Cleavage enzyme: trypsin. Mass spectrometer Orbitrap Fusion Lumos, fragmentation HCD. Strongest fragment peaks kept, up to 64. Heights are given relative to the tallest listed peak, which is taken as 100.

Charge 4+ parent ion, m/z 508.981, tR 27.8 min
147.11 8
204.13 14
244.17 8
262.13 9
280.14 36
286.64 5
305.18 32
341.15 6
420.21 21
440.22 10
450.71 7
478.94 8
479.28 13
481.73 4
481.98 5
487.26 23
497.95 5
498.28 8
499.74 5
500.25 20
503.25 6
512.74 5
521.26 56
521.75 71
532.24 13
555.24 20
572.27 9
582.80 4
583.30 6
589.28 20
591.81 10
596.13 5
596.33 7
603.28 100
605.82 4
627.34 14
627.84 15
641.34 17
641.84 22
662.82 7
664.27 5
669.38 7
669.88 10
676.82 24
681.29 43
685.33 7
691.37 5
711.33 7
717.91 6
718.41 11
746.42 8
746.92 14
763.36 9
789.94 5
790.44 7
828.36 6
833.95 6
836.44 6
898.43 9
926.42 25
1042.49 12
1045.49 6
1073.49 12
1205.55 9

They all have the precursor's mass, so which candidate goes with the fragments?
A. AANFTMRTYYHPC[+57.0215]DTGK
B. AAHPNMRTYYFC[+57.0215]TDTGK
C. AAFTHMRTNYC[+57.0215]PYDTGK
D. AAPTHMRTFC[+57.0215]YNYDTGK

B = AAHPNMRTYYFC[+57.0215]TDTGK. Matched b and y ion counts: 4 for A, 15 for B, 4 for C and 4 for D.

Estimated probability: 99%
Identified fragments:
147.11,y1
204.13,y2
262.13,b3-H2O
280.14,b3
305.18,y3
341.15,y6²⁺
420.21,y4
440.22,b8²⁺
503.25,y5-H2O
512.74,b9-H2O²⁺
521.26,y5
521.75,b9²⁺
603.28,b10²⁺
664.27,y6-NH3
676.82,b11²⁺
681.29,y6
763.36,internal PNMRTY
828.36,y7
1042.49,b9
1205.55,b10